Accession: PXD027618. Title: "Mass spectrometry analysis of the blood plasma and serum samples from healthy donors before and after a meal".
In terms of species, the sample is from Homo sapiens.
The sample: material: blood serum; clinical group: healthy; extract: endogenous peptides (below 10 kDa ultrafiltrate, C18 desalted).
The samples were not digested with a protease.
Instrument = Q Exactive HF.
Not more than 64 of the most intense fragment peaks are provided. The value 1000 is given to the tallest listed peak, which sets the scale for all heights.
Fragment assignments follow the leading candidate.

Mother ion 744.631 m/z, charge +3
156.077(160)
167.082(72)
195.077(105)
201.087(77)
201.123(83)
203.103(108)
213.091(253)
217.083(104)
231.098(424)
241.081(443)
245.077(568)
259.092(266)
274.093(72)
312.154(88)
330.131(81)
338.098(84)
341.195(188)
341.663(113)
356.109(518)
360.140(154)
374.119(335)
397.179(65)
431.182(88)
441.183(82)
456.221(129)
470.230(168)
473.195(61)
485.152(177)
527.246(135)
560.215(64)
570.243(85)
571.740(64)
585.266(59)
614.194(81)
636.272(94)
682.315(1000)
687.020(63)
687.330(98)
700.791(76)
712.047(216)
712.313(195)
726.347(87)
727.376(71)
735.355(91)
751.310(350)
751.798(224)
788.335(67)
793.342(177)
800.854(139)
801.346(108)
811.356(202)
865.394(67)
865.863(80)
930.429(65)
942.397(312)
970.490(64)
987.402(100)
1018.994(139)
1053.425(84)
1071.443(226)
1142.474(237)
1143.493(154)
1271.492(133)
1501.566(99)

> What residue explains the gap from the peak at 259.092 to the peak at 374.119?
The gap equals 115.027 and corresponds to aspartate (D), which has a residue mass of 115.027.

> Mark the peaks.
682.315 -> y6; 245.077 -> int ED; 356.109 -> b3-H2O; 241.081 -> b2-H2O; 231.098 -> a2; 751.310 -> y13++; 374.119 -> b3; 942.397 -> y8; 259.092 -> b2; 1142.474 -> y10; 1071.443 -> y9; 811.356 -> y7; 341.195 -> y3; 485.152 -> b4-H2O; 793.342 -> y7-H2O; 156.077 -> y1; 360.140 -> int TEE; 800.854 -> y14++; 527.246 -> int PEDKG; 456.221 -> y4; 341.663 -> y6++; 217.083 -> int ED-CO; 987.402 -> y17++; 636.272 -> y11++; 431.182 -> int TEEA; 1053.425 -> y9-H2O; 201.123 -> int VT; 614.194 -> b5-H2O; 330.131 -> int EEA; 201.087 -> int EA; 700.791 -> y12++; 397.179 -> y7-H2O++; 571.740 -> y10++; 585.266 -> y5

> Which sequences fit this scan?
EEDEEVTEEAEMEPEDKGH (prob. 99%)

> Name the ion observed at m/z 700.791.
The peak at m/z 700.791 is the ion y12++, which here means the last 12 residues (EEAEMEPEDKGH), charge 2+.

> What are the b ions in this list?
b2 and b3.